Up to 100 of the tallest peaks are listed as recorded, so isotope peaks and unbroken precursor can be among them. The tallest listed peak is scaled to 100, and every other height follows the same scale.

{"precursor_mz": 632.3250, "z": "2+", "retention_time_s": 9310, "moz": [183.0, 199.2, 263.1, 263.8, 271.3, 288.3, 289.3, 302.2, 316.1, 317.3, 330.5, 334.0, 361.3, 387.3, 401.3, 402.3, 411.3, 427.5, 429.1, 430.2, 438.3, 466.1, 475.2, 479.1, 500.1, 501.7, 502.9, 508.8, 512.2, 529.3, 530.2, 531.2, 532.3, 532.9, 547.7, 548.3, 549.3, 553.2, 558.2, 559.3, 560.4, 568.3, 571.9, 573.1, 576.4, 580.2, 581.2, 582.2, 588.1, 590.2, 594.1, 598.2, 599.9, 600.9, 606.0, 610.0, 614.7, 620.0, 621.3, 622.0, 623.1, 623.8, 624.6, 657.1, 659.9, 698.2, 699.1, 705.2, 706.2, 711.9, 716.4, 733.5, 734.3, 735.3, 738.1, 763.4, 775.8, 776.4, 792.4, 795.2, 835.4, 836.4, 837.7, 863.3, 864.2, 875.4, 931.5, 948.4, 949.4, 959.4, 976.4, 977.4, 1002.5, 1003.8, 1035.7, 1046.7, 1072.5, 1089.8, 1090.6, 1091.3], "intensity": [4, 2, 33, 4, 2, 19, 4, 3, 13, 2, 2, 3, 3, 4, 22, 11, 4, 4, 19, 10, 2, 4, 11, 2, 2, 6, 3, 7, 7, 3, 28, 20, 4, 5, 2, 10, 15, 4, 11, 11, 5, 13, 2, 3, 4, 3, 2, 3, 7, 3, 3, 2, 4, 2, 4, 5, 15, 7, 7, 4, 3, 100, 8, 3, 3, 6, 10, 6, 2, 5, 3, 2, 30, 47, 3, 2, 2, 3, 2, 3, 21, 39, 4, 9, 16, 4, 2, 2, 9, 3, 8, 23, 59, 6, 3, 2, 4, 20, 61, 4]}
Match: (+42.01)-SADLTWM(+15.99)ILR (prob. 99%)
Mods: acetylation on the N-terminus and oxidation on M7
Formula: C56H90N14O17S
Calculated monoisotopic mass: 1262.6329 Da
Intensity explained: 32%
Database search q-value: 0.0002
Residues the ladder does not order: A2-D3, L9-R10
Ion assignments: 183.0 is b2-H2O, 288.3 is y2, 316.1 is b3, 401.3 is y3, 429.1 is b4, 475.2 is y7++, 512.2 is b5-H2O, 530.2 is b5, 548.3 is y4, 568.3 is y9++, 623.8 is precursor-H2O++, 734.3 is y5, 835.4 is y6, 863.3 is b7, 931.5 is y7-NH3, 976.4 is b8

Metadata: The specimen is from Paratrimastix pyriformis. Sample conditions: material: cells; tmt channels: differential centrifugation subcellular fractions (LOPIT). The peptides result from digestion with trypsin. For these measurements the instrument was Orbitrap Fusion and fragmentation was done by CID. Fragment tolerance: 0.5 m/z.